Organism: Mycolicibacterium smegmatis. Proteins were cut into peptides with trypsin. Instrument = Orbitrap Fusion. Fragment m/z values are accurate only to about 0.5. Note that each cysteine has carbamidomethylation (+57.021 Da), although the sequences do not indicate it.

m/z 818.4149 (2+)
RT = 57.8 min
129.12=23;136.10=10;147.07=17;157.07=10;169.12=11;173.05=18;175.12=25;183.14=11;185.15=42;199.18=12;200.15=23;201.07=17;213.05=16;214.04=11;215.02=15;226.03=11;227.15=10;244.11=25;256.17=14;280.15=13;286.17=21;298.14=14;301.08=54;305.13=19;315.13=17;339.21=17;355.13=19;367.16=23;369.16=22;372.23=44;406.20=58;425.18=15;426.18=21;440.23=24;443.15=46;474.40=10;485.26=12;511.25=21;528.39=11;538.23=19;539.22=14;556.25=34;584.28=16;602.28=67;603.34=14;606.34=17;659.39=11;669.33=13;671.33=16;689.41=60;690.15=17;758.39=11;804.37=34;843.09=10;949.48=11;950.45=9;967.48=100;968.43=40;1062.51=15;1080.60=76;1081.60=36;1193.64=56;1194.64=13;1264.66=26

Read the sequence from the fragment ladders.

Neutral mass 1634.815 Da (precursor m/z 818.4149, 2+).

The y ions, taken from the C-terminus, build up from water plus a proton (19.018):
y1 147.07: +128.05 = K/Q
y3 305.13: +158.06 = a gap that fits A + S, or G + T (order open)
y4 406.20: +101.07 = T
y6 602.28: +196.08 = a gap that fits P + V (order open)
y7 689.41: +87.13 = S
y8 804.37: +114.96 = D
y9 967.48: +163.11 = Y
y10 1080.60: +113.12 = L/I
y11 1193.64: +113.04 = L/I
y12 1264.66: +71.02 = A
Last y ion to MH+: 371.16 = an open gap

b series read N-terminus first; origin at a proton (1.007):
b2 173.05: +172.04 = a gap that fits A + T, or D + G (order open)
b3 301.08: +128.03 = K/Q
b4 372.23: +71.15 = A
b5 443.15: +70.92 = A
b6 556.25: +113.10 = L/I
b7 669.33: +113.08 = L/I

The steps fix {172.04}(K/Q)AALLYDS{196.08}T{158.06}(K/Q), where a mass stands for residues that they leave open. Each L may be isoleucine.

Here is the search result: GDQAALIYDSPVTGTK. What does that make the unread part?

- GD: calculated 172.048, observed 172.04
- PV: calculated 196.121, observed 196.08
- GT: calculated 158.069, observed 158.06
The whole peptide comes to 1634.815 Da, against 1634.815 measured.

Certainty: 99%
Annotated peaks:
mz,ion
147.07,y1 +K
305.13,y3 +GT
406.20,y4 +T
602.28,y6 +PV
689.41,y7 +S
804.37,y8 +D
967.48,y9 +Y
1080.60,y10 +I
1193.64,y11 +L
1264.66,y12 +A
173.05,b2 +GD
301.08,b3 +Q
372.23,b4 +A
443.15,b5 +A
556.25,b6 +L
669.33,b7 +I
129.12,y1-H2O
584.28,y6-H2O
671.33,y7-H2O
949.48,y9-H2O
1062.51,y10-H2O
355.13,b4-NH3
425.18,b5-H2O
426.18,b5-NH3
538.23,b6-H2O
136.10,imm. Y
603.34,y6 M+1
968.43,y9 M+1
1081.60,y10 M+1
1194.64,y11 M+1